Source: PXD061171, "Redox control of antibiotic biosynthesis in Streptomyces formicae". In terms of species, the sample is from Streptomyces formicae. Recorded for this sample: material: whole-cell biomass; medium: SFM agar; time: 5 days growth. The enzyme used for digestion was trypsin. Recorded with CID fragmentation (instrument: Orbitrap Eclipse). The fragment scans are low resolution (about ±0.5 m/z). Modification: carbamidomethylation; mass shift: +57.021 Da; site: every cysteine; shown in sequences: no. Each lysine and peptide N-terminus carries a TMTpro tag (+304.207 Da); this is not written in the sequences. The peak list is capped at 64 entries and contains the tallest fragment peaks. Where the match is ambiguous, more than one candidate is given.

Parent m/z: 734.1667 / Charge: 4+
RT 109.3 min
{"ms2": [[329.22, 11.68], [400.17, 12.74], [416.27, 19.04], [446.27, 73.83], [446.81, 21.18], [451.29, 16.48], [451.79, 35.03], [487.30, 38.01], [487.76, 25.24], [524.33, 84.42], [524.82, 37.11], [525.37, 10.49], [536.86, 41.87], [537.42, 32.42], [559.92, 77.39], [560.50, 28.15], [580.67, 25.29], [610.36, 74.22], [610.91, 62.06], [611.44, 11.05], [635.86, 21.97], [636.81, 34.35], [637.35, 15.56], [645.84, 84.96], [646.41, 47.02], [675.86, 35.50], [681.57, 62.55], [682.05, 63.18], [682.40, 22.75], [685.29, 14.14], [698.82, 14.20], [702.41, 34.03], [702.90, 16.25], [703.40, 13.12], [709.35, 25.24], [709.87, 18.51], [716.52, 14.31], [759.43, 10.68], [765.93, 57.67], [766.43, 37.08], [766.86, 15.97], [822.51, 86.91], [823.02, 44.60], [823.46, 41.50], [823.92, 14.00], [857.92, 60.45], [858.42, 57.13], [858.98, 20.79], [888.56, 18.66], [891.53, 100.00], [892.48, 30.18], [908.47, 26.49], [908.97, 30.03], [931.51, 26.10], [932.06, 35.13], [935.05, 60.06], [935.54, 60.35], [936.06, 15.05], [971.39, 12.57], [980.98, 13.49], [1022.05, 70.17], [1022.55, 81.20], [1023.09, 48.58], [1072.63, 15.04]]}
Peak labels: 891.53 (y5) | 822.51 (b14++) | 1022.55 (b18++) | 681.57 (y3) | 857.92 (b15++) | 765.93 (b13++) | 892.48 (y5 13C) | 908.97 (b16++) | 931.51 (y14++) | 709.35 (b12++) | 635.86 (b11-H2O++) | 451.29 (y1) | 1072.63 (b9) | 980.98 (y15++) | 759.43 (y11++)
Candidates, best first:
* GIDAAVAAVSEELLATARPIDDK 99%
Modifications: only the fixed ones
Calculated mass: 2932.6366 Da
Precursor error: +0.4 ppm
Explained intensity: 27%
Bonds covered: 10 of 22
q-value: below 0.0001
From protein: Chaperonin GroEL (groEL, A0A291QDT9)
Observed mass: 2932.638 Da
Stretches of unproven order: G1-A8, S10-E12, A17-R18, P19-I20